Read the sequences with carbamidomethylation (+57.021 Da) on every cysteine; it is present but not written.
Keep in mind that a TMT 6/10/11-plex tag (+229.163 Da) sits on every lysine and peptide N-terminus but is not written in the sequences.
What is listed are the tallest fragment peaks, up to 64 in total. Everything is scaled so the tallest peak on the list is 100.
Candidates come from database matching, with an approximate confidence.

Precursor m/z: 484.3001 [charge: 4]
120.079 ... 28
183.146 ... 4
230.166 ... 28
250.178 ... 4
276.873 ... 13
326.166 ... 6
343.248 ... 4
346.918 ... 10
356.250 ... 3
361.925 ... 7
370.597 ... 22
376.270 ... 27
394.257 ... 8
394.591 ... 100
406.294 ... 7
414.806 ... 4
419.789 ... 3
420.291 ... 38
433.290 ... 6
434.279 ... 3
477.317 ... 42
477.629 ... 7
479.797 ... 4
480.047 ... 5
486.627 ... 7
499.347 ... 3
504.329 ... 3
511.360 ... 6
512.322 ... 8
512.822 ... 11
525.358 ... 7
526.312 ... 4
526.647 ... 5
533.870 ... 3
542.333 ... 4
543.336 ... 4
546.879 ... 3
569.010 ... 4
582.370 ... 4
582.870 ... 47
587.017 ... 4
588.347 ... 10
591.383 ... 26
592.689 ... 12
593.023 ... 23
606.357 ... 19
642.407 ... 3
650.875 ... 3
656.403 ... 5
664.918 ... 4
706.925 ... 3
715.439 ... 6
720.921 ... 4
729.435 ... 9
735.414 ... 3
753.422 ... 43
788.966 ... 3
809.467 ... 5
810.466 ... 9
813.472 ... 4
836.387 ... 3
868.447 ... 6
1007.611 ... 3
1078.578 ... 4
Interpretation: LRKPLDFETK (confidence 99%)
Modifications: only the fixed ones
Elemental formula: C81[13C]12H155N18[15N]3O22
Cleavages seen: 8 of 9
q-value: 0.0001
Protein: Cadherin-8 (Cdh8, P97291)
Observed mass: 1933.171 Da
Assigned peaks:
  376.270 y1
  477.317 y2
  606.357 y3
  753.422 y4
  868.447 y5
  1078.578 y7
  343.248 b1
  499.347 b2
  250.178 b2²⁺
  533.870 b5²⁺
  356.250 b5³⁺
  591.383 b6²⁺
  394.591 b6³⁺
  664.918 b7²⁺
  729.435 b8²⁺
  486.627 b8³⁺
  588.347 y3-H2O
  735.414 y4-H2O
  420.291 b3-NH3²⁺
  525.358 b5-NH3²⁺
  582.870 b6-NH3²⁺
  656.403 b7-NH3²⁺
  720.921 b8-NH3²⁺
  479.797 p-H2O⁴⁺
  480.047 p-NH3⁴⁺
  326.166 internal PLD
  120.079 imm(F)
  230.166 whole tag

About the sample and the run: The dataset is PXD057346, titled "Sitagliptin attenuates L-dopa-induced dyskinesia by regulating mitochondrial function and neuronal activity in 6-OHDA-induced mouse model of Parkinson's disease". Sample species: Mus musculus. Recorded for this sample: run type: fraction series; material: striatum; mixed conditions: vehicle + L-dopa and sitagliptin + L-dopa; fraction: fraction 01. Protease for the digest: trypsin. The peptide ions were fragmented by HCD; the mass spectrometer was Orbitrap Exploris 240.